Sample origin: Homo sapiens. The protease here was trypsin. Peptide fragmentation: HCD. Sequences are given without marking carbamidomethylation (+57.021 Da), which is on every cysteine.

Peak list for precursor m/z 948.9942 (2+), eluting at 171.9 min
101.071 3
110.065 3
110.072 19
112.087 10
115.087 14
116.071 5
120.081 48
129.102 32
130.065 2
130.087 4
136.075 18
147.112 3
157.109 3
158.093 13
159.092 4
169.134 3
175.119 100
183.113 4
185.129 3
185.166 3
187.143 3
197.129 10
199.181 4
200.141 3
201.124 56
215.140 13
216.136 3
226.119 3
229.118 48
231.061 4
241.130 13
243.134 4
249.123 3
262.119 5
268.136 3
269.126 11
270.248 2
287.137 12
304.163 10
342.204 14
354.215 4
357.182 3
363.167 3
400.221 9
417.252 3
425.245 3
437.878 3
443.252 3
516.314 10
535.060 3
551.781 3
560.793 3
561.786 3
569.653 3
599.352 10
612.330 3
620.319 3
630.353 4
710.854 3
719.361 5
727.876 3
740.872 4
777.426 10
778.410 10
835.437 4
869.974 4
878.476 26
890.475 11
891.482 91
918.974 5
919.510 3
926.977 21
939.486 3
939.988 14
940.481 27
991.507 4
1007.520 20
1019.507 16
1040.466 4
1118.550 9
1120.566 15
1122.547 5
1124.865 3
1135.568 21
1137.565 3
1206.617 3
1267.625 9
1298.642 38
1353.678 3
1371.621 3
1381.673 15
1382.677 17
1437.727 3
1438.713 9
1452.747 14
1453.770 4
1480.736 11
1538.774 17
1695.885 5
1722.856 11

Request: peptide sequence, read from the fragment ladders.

A neutral mass of 1895.974 Da follows from the precursor at m/z 948.9942 with charge 2+.

y series | from C-terminus | start H2O + H+ (19.018):
y1 175.119: +156.101 = R
y2 304.163: +129.044 = E
y3 417.252: +113.089 = L/I
y4 516.314: +99.062 = V
y5 630.353: +114.039 = N
y6 777.426: +147.073 = F
y7 878.476: +101.050 = T
y8 1007.520: +129.044 = E
y9 1135.568: +128.048 = Q
y10 1298.642: +163.074 = Y
Going from the last y ion to the whole peptide (MH+): 598.34 = an unread stretch

Starting from a proton (1.007), the b series reads from the N-terminus:
b2 229.118: +228.111 = a gap that could be D + L/I, or E + V, or M + P
b3 342.204: +113.086 = L/I
b4 443.252: +101.048 = T
b5 599.352: +156.100 = R
b7 890.475: +291.123 = a gap that could be Q + Y
b8 1019.507: +129.032 = E
b9 1120.566: +101.059 = T
b10 1267.625: +147.059 = F
b11 1381.673: +114.048 = N
b12 1480.736: +99.063 = V
b14 1722.856: +242.120 = a gap that could be E + L/I, or K + N, or N + Q
MH+ less water exceeds the last b ion by 156.11, corresponding to R

These steps get as far as [gap 228.111]LTRYQETFNVLER, leaving the gaps open. L = Leu or Ile.

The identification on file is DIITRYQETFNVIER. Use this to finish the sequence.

- DI: calculated 228.111, observed 228.111
Peptide mass: 1895.974 Da (calculated).

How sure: 99%
Marked peaks: [(101.071, "Q immonium"), (112.087, "R-NH3 immonium"), (120.081, "F immonium"), (136.075, "Y immonium"), (157.109, "y1-H2O+"), (158.093, "y1-NH3+"), (175.119, "y1+"), (187.143, "int. IT-CO"), (197.129, "int. IT-H2O"), (201.124, "a2+"), (215.140, "int. IT"), (229.118, "b2+"), (243.134, "int. IE"), (249.123, "int. TF"), (262.119, "int. FN"), (287.137, "y2-NH3+"), (304.163, "y2+"), (342.204, "b3+"), (363.167, "int. TFN"), (400.221, "y3-NH3+"), (417.252, "y3+"), (425.245, "b4-H2O+"), (443.252, "b4+"), (516.314, "y4+"), (551.781, "b9-H2O++"), (560.793, "b9++"), (599.352, "b5+"), (630.353, "y5+"), (719.361, "y11-NH3++"), (727.876, "y11++"), (740.872, "b12++"), (777.426, "y6+"), (778.410, "y12++"), (878.476, "y7+"), (890.475, "b7+"), (891.482, "y14++"), (939.988, "precursor-H2O++"), (940.481, "precursor-NH3++"), (1007.520, "y8+"), (1019.507, "b8+"), (1118.550, "y9-NH3+"), (1120.566, "b9+"), (1135.568, "y9+"), (1267.625, "b10+"), (1298.642, "y10+"), (1353.678, "a11+"), (1381.673, "b11+"), (1382.677, "b11+ iso1"), (1437.727, "y11-NH3+"), (1452.747, "a12+"), (1480.736, "b12+"), (1538.774, "y12-NH3+"), (1722.856, "b14+")]